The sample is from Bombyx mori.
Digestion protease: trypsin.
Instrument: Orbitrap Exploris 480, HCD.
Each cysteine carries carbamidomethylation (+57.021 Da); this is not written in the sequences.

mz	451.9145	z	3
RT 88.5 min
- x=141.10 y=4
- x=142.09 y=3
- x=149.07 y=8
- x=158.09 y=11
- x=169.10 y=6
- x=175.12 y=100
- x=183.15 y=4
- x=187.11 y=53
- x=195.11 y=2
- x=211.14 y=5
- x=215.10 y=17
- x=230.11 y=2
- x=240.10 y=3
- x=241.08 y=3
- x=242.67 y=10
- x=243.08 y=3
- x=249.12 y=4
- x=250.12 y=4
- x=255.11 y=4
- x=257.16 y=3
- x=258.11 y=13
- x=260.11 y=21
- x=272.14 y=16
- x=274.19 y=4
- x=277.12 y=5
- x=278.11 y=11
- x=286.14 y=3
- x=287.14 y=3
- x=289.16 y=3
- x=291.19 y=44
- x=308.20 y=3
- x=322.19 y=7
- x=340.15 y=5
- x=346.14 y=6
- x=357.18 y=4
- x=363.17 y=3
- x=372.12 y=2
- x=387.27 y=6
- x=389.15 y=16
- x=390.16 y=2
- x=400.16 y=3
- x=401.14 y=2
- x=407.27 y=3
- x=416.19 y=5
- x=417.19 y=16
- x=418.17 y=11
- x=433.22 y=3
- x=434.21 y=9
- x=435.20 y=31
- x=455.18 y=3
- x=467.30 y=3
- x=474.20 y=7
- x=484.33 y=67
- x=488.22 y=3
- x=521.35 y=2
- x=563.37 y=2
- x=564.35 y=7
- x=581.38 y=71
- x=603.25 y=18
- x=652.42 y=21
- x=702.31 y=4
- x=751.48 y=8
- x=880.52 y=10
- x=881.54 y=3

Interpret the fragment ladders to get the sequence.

A neutral mass of 1352.722 Da follows from the precursor at m/z 451.9145 with charge 3+.

y ladder, starting at 19.018 for water plus a proton, read from the C-terminus:
y1 175.12: +156.10 = R
y2 274.19: +99.07 = V
y3 387.27: +113.08 = L/I
y4 484.33: +97.06 = P
y5 581.38: +97.05 = P
y6 652.42: +71.04 = A
y7 751.48: +99.06 = V
y8 880.52: +129.04 = E
Last y ion to MH+: 473.21 = an unresolved gap

Starting from a proton (1.007), the b series reads from the N-terminus:
b2 215.10: +214.09 = possibly D + V
b3 346.14: +131.04 = M
b4 474.20: +128.06 = Q
b5 603.25: +129.05 = E
b6 702.31: +99.06 = V

Together the steps give {214.09}MQEVAPPLVR, with each open stretch written as its mass. Any L could be I.

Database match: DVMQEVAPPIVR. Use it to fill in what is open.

DV accounts for the 214.09 gap (calc. 214.095).
The peptide's calculated mass is 1352.712 Da.

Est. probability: 90%
Explained peaks:
AP-CO internal 141.10
y(1)-NH3 158.09
AP internal 169.10
y(1) 175.12
PI-CO internal 183.15
a(2) 187.11
PP internal 195.11
PI internal 211.14
b(2) 215.10
QE-CO internal 230.11
QE-H2O internal 240.10
y(4)++ 242.67
y(2)-NH3 257.16
QE internal 258.11
MQ internal 260.11
y(2) 274.19
y(5)++ 291.19
PPI internal 308.20
b(3) 346.14
QEV internal 357.18
y(3) 387.27
MQE internal 389.15
PPIV internal 407.27
y(4)-NH3 467.30
b(4) 474.20
y(4) 484.33
VMQE internal 488.22
y(5)-NH3 564.35
y(5) 581.38
b(5) 603.25
y(6) 652.42
b(6) 702.31
y(7) 751.48
y(8) 880.52